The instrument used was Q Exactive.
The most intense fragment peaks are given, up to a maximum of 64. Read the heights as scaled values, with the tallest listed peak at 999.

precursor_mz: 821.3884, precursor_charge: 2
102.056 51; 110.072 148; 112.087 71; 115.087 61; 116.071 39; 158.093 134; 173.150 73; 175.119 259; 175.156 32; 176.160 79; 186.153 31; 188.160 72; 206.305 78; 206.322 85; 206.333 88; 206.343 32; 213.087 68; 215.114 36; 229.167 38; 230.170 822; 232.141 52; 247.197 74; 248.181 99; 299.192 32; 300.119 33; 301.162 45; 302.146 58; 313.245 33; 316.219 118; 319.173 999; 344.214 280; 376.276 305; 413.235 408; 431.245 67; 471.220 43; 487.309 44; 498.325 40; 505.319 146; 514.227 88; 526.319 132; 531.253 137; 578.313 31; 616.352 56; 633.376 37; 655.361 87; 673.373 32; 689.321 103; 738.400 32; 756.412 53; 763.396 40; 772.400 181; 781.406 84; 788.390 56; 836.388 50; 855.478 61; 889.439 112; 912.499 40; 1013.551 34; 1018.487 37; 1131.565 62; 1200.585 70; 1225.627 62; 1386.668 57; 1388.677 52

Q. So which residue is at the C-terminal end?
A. R (arginine).

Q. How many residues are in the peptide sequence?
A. 13 amino acid residues.

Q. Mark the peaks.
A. 175.119: y1 +R, 232.141: y2 +G, 319.173: y3 +S, 531.253: y5 +PD, 689.321: y7 +GT, 788.390: y8 +V, 889.439: y9 +T, 1018.487: y10 +E, 1131.565: y11 +L, 344.214: b1 +[TMT6plex]-N, 158.093: y1-NH3, 215.114: y2-NH3, 301.162: y3-H2O, 302.146: y3-NH3, 514.227: y5-NH3, 1200.585: y12-H3PO4, 413.235: b2-H3PO4, 526.319: b3-H3PO4, 655.361: b4-H3PO4, 756.412: b5-H3PO4, 855.478: b6-H3PO4, 912.499: b7-H3PO4, 1013.551: b8-H3PO4, 1225.627: b10-H3PO4, 316.219: a1, 772.400: precursor-H3PO4(2+), 213.087: int PD, 300.119: int PDS, 102.056: imm. E, 112.087: imm. R-NH3, 230.170: intact tag

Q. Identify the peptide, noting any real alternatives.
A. [TMT6plex]-NS[Phospho]LETVGTPDSGR
Match confidence: confident
Other possibilities: none in contention

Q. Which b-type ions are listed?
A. b1.

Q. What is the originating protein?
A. Synaptotagmin-7 (SYT7, O43581), residues 51 to 63.